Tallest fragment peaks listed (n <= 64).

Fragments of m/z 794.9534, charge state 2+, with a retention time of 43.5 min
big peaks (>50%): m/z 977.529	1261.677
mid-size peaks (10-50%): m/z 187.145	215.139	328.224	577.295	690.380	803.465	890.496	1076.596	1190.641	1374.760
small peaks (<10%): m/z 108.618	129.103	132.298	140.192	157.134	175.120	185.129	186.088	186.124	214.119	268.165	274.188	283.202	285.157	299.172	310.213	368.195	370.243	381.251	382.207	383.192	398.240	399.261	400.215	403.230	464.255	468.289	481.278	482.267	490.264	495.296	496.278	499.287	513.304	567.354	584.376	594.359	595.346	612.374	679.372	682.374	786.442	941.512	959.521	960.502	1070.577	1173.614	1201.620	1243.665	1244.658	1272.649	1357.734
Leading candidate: TLIANVSSLLSSEVR
Reliability: secure, 99%
Not ruled out: none in contention
PTMs: none
Precursor error: +5.7 ppm
Explained intensity: 92%
Bond coverage: 13 of 14
From protein: Conserved hypothetical archaeal protein (MMP0629, Q6LZJ8)
Location: 11-25
Protein's organism: Methanococcus maripaludis
Observed mass: 1587.892 Da
Labelled peaks:
977.53 → y9
1261.68 → y12
215.14 → b2
1190.64 → y11
187.15 → a2
1076.60 → y10
890.50 → y8
690.38 → y6
577.30 → y5
328.22 → b3
1374.76 → y13
803.47 → y7
612.37 → b6
299.17 → IAN internal
496.28 → b5-NH3
399.26 → b4
490.26 → y4
595.35 → b6-NH3
274.19 → y2
513.30 → b5
1244.66 → y12-NH3
398.24 → IANV internal
175.12 → y1
959.52 → y9-H2O
185.13 → IA internal
495.30 → b5-H2O
285.16 → ANV internal
594.36 → b6-H2O
186.09 → AN internal
1173.61 → y11-NH3
186.12 → NV-CO internal
1357.73 → y13-NH3
310.21 → b3-H2O
960.50 → y9-NH3
381.25 → b4-H2O
157.13 → IA-CO internal
584.38 → a6
786.44 → b8
403.23 → y3
214.12 → NV internal
679.37 → y13-NH3++
682.37 → b7-NH3
1243.67 → y12-H2O

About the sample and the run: Species in the dataset: Nitratidesulfovibrio vulgaris str. Hildenborough and Methanococcus maripaludis S2. The peptides result from digestion with trypsin. Mass spectrometer Orbitrap Exploris 480, fragmentation HCD.